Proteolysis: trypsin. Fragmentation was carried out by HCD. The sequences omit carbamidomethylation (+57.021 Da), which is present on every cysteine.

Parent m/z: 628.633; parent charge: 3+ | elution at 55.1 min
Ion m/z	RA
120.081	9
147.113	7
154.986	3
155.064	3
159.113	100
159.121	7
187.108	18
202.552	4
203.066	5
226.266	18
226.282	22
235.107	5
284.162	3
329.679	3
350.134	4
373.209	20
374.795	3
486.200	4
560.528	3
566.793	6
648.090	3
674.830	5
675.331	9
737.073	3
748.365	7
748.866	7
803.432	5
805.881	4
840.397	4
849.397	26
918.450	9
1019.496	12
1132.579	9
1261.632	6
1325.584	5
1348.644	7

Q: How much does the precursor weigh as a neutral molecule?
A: The calculation (m/z − 1.00728) × 3 returns 1882.877 Da.

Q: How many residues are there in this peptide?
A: The peptide is 17 residues long.

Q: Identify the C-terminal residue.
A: Lysine, i.e. K.

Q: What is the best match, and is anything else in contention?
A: SVSDFSELTDKNSTPEK - firm, 99%

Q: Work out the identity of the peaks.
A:
120.08	imm(F)
147.11	y1
159.11	a2
187.11	b2
203.07	internal SD
235.11	internal FS
350.13	internal SDF
373.21	y3
566.79	y10++
674.83	y12++
675.33	y6
748.37	y13++
748.87	y13++ M+1
803.43	y7
805.88	y14++
840.40	y15-H2O++
849.40	y15++
918.45	y8
1019.50	y9
1132.58	y10
1261.63	y11
1348.64	y12

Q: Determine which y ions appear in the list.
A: y1, y3, y6, y7, y8, y9, y10, y11, y12, y13, y14 and y15.